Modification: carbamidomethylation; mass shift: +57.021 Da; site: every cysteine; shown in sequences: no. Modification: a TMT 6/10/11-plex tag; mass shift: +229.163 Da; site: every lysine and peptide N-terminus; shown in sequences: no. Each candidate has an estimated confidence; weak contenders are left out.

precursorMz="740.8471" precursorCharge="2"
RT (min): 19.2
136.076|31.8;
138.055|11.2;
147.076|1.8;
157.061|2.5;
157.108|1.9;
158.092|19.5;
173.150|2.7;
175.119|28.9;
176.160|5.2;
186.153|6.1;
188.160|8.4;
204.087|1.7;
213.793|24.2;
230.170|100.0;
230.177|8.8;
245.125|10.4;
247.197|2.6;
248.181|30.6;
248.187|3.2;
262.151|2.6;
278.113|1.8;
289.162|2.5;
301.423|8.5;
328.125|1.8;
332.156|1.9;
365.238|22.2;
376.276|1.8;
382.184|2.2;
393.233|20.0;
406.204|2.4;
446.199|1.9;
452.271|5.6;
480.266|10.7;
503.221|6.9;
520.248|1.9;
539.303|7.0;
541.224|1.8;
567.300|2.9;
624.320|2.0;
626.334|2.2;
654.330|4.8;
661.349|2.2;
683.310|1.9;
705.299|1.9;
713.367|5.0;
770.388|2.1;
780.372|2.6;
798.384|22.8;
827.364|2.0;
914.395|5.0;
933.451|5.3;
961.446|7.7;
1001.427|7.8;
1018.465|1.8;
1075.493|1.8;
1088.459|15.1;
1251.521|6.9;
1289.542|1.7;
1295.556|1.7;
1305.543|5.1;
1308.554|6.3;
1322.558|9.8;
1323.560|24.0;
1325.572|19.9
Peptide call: YSSGSSSYGSGGR [65%] / YSSGSSYSGSGGR [35%]
These differ by one swap of neighbours.
Neutral mass: 1479.680 Da
Peak annotations (top candidate):
136.08,Imm-Y
157.11,y1-H2O
158.09,y1-NH3
175.12,y1
230.17,intact tag
289.16,y3
365.24,a1
393.23,b1
452.27,a2
480.27,b2
539.30,a3
567.30,b3
624.32,b4
683.31,y7
770.39,a6
780.37,b6-H2O
798.38,b6
914.40,y10
1001.43,y11
1088.46,y12

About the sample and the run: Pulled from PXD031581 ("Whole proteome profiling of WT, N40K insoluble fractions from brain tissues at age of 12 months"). The sample was taken from Mus musculus. The protein sample was treated with trypsin for digestion. Acquired on Q Exactive HF with HCD.